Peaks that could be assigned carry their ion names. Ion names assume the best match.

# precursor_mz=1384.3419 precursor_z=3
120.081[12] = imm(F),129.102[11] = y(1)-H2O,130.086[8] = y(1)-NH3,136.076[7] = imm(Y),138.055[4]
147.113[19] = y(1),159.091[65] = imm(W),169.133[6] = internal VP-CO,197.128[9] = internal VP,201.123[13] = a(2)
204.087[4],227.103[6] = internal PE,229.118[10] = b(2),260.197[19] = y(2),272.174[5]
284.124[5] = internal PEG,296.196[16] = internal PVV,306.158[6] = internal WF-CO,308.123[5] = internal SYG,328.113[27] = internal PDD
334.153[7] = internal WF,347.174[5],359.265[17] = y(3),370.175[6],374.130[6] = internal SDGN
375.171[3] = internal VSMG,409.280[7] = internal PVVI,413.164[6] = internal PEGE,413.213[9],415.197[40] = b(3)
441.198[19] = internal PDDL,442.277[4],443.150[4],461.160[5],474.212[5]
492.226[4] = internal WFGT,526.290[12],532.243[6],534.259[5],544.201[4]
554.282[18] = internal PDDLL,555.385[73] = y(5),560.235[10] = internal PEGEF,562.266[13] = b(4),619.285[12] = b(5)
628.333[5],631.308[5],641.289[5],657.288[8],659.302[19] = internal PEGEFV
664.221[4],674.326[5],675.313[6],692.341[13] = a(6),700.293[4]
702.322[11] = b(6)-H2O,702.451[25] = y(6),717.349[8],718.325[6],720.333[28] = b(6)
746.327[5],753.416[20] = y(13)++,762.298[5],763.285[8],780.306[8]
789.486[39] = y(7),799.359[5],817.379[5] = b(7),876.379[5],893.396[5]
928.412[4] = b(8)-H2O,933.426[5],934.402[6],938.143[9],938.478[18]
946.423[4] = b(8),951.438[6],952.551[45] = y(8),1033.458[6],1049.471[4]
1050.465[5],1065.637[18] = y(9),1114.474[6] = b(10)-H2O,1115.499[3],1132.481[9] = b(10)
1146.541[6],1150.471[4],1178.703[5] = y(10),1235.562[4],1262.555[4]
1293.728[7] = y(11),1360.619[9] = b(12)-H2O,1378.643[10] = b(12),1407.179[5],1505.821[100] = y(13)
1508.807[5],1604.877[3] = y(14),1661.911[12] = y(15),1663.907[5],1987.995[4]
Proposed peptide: DIWFGTPEGEFVSMGVISDGNSYGVPDDLLYSFPVVIK as its M+1 isotope
Confidence: tentative
Other candidates: DIWFGTPEGEFVSMGVISDGN[Deamidated]SYGVPDDLLYSFPVVIK, doubtful
Neutral mass: 4150.004 Da (M+1 peak)

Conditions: Species: Homo sapiens. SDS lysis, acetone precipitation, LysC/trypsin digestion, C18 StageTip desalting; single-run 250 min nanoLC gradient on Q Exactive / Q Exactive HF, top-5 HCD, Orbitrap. Conditions of this sample: material: cell line; strain: KURAMOCHI. Proteolysis: trypsin. Fragmentation method: HCD.